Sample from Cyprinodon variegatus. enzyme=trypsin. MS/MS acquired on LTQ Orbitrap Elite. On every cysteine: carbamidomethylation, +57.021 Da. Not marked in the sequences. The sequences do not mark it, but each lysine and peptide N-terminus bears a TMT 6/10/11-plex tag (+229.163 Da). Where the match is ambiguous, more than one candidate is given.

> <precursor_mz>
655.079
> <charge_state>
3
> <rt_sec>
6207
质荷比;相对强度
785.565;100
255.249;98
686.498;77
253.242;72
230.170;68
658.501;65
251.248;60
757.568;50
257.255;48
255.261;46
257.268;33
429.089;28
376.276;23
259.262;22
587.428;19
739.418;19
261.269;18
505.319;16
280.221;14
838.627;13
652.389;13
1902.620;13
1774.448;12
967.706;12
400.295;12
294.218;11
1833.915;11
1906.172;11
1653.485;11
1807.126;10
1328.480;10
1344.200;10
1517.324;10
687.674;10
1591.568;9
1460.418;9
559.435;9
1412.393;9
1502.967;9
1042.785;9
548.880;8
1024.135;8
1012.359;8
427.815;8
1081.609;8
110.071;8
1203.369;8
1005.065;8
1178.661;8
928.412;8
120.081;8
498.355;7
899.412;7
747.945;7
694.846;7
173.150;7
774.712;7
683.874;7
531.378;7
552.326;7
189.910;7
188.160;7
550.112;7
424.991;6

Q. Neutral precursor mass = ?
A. Subtract 1.00728 from the m/z and multiply the result by 3: 1962.215 Da.

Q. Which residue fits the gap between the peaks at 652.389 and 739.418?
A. The peaks are 87.029 apart, matching serine (S) with residue mass 87.032.

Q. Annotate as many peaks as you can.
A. b3 at 785.565 | b2 at 686.498 | cleaved tag at 230.170 | a2 at 658.501 | a3 at 757.568 | y1 at 376.276 | b1 at 587.428 | y4 at 739.418 | y2 at 505.319 | y3 at 652.389 | b1^2 at 294.218 | a1 at 559.435 | b6^2 at 548.880 | y7 at 1081.609 | y8 at 1178.661 | Imm-F at 120.081 | b5^2 at 498.355

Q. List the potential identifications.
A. KVVPLTQSFEK [0.99]

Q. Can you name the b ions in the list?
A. b1, b2, b3, b5 and b6.